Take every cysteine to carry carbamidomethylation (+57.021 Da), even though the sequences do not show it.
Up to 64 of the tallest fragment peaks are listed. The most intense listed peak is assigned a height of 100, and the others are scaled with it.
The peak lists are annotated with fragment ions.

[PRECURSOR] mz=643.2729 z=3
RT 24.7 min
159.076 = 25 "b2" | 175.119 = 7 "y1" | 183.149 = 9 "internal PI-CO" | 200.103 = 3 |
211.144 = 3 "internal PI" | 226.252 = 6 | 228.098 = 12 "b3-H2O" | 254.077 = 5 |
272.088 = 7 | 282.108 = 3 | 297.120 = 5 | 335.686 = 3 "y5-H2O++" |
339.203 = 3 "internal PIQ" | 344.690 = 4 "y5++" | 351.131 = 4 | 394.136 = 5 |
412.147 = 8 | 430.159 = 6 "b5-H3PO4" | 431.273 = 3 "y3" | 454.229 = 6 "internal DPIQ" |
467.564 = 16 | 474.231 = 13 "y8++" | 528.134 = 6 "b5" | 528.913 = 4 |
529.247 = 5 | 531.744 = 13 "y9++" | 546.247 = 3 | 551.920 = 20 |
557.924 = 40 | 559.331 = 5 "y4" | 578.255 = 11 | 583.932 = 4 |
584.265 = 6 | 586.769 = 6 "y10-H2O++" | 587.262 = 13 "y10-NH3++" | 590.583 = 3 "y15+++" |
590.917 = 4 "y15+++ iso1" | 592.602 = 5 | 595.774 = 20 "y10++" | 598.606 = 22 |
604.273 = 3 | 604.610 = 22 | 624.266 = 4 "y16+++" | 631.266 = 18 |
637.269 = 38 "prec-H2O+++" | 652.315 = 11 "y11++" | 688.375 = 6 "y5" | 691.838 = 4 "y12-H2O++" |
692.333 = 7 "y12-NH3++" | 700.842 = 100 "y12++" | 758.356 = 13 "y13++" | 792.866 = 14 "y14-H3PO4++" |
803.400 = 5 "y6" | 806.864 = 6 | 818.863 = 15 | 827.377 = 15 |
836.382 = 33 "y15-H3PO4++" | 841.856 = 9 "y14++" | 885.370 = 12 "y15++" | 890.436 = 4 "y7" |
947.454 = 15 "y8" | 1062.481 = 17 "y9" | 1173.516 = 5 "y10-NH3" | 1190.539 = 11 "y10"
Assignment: GTSS(ph)DPIQDGSDEQQKR
Estimated confidence: high, 95%
Calculated monoisotopic mass: 1926.7956 Da
Error: +0.6 ppm
Intensity explained: 64%
Cleavages seen: 15 of 16
From protein: WD repeat-containing protein LWD1 (LWD1, Q9LPV9)
Position in protein: 2-18
Species: Arabidopsis thaliana
Neutral mass: 1926.797 Da
Order not shown by the fragments: Q15-K16

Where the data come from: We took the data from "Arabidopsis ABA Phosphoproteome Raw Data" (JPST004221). Species sampled: Arabidopsis thaliana. Experimental condition: strain: Col-0; genotype: wild type; material: shoot; treatment: abscisic acid (ABA); dose: 50 µM; time: 90 min; extract: phosphopeptide enrichment (HAMMOC). Protein cleavage by trypsin. The fragmentation method was HCD, and the measurements were made on Q Exactive.